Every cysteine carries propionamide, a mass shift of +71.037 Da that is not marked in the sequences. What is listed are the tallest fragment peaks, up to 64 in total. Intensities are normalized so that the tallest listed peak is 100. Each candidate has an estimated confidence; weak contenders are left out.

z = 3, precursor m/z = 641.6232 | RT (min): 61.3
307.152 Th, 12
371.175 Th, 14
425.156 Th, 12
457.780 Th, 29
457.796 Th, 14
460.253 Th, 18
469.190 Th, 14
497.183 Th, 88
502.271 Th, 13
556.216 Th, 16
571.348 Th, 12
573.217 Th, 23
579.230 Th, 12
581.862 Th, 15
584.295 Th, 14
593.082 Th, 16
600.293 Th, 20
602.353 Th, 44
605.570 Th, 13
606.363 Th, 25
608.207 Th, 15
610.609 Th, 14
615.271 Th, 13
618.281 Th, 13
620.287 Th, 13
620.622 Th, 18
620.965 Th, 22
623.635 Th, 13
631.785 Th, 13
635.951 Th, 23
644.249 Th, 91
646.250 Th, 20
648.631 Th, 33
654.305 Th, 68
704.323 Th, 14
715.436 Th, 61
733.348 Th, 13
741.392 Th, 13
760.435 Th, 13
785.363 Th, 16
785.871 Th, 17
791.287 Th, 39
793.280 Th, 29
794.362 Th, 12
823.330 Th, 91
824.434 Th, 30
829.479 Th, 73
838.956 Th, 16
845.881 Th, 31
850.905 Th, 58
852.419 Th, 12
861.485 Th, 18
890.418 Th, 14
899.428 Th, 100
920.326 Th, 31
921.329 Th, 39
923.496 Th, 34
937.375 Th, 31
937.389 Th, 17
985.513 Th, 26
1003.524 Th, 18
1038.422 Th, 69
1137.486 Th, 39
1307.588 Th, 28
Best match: [+27.9949]-HMSEFMECNLNELVK
Posterior probability: 0.20
Not ruled out: HMS[+27.9949]EFMECNLNELVK (0.10)
The site of the modification is ambiguous.
Precursor neutral mass: 1921.848 Da
Matched peaks for the leading candidate: [(502.271, "y8 2+"), (602.353, "y5"), (635.951, "prec-NH3 3+"), (715.436, "y6"), (791.287, "b6"), (829.479, "y7"), (920.326, "b7"), (985.513, "y8-H2O"), (1003.524, "y8")]

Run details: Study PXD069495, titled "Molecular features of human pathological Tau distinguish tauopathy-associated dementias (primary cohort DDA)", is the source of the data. The sample was prepared from Homo sapiens. The protease used was trypsin. Recorded on timsTOF Pro.